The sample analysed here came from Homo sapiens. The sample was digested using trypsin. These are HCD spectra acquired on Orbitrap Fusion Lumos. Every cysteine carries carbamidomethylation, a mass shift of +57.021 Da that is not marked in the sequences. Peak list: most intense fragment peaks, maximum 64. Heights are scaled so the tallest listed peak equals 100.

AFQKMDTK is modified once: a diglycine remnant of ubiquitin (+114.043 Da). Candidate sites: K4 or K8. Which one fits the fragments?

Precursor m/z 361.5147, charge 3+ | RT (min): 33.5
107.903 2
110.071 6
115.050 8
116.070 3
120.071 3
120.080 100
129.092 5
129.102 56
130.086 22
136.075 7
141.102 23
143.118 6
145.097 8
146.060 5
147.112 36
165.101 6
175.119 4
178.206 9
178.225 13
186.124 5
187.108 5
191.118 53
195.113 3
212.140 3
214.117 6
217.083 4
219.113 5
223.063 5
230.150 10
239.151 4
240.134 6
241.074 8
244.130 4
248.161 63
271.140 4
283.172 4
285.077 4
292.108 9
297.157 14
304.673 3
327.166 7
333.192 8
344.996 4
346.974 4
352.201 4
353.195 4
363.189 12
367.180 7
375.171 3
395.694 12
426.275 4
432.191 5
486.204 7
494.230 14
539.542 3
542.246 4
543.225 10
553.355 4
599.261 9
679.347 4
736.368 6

Agreement with y1 at 147.112, y2 at 248.161 and y4 at 494.230 is found for K4 but not for K8. AFQK[+114.0429]MDTK, with K4 as the site.

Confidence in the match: 99%
Identified fragments:
mz,ion
116.070,y2-NH3++
120.080,F immonium
129.102,y1-H2O
130.086,y1-NH3
147.112,y1
191.118,a2
217.083,int(DT)
219.113,b2
230.150,y2-H2O
248.161,y2
363.189,y3
494.230,y4
736.368,y5